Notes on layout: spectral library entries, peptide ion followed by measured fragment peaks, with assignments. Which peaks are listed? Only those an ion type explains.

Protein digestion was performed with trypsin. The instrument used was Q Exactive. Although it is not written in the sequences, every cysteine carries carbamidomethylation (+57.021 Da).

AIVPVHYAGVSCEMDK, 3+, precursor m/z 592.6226
(102.056,4) "imm. E"
(104.054,4) "imm. M"
(110.072,65) "imm. H"
(129.103,15) "y1-H2O+"
(130.087,10) "y1-NH3+"
(136.076,27) "imm. Y"
(147.113,9) "y1+"
(157.134,100) "a2+"
(169.134,11) "internal VP-CO"
(185.129,42) "b2+"
(197.129,11) "internal VP"
(237.135,6) "internal VH"
(248.070,5) "internal SC"
(262.140,13) "y2+"
(273.136,12) "internal HY-CO"
(296.197,5) "internal VPV"
(301.130,14) "internal HY"
(334.188,15) "internal PVH"
(377.113,5) "internal SCE"
(393.181,9) "y3+"
(497.252,3) "internal PVHY"
(522.226,6) "y4+"
(625.311,4) "internal PVHYAG"
(682.253,4) "y5+"
(769.288,15) "y6+"
(925.377,13) "y8+"
(996.411,14) "y9+"
(1159.472,25) "y10+"
(1296.550,18) "y11+"
(1492.663,4) "y13+"
Posterior probability: 0.99

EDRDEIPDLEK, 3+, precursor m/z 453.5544
(102.056,36) "a1+"
(112.087,13) "imm. R-NH3"
(129.103,57) "y1-H2O+"
(130.087,24) "y1-NH3+"
(147.113,35) "y1+"
(258.145,28) "y2-H2O+"
(276.156,20) "y2+"
(326.172,33) "internal IPD"
(389.240,21) "y3+"
(401.180,6) "b3+"
(455.215,13) "internal DEIP"
(498.194,45) "b4-H2O+"
(504.270,23) "y4+"
(516.208,33) "b4+"
(601.323,74) "y5+"
(617.255,68) "a5+"
(627.239,34) "b5-H2O+"
(645.250,100) "b5+"
Posterior probability: 0.99